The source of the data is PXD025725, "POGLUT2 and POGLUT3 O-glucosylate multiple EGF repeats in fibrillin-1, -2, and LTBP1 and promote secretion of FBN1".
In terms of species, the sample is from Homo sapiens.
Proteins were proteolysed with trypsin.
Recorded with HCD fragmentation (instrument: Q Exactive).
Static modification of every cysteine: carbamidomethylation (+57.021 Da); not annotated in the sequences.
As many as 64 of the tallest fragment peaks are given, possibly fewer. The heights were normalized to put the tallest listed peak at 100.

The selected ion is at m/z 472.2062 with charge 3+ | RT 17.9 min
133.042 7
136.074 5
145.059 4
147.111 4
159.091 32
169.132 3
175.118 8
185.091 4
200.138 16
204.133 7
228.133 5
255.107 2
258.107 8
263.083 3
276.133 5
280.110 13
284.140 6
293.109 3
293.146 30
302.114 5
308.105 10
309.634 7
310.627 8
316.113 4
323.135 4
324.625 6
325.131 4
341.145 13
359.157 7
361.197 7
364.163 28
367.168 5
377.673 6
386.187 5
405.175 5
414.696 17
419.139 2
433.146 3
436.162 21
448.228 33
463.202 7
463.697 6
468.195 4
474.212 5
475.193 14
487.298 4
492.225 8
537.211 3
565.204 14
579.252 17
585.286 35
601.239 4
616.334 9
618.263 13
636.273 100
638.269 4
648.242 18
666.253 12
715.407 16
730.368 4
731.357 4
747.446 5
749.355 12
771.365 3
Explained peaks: 147.111: y1 +K | 204.133: y2 +G | 364.163: y3 +C | 492.225: y4 +Q | 579.252: y5 +S | 636.273: y6 +G | 749.355: y7 +I | 308.105: b2 +CF | 436.162: b3 +Q | 565.204: b4 +E | 666.253: b5 +T | 474.212: y4-H2O | 475.193: y4-NH3 | 618.263: y6-H2O | 309.634: y6-H2O(2+) | 419.139: b3-NH3 | 648.242: b5-H2O | 133.042: a1 | 280.110: a2 | 537.211: a4 | 145.059: GS internal | 258.107: QE internal | 276.133: FQ internal | 341.145: QET-H2O internal | 359.157: QET internal | 405.175: FQE internal | 433.146: GSQC internal
Best match: CFQETIGSQCGK
Confidence in the match: 0.99
Alternatives: none
Theoretical neutral mass: 1413.6017 Da
Precursor error: -3.5 ppm
Explained intensity: 53%
Cleavages seen: 10 of 11
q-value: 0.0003
Measured neutral mass: 1413.597 Da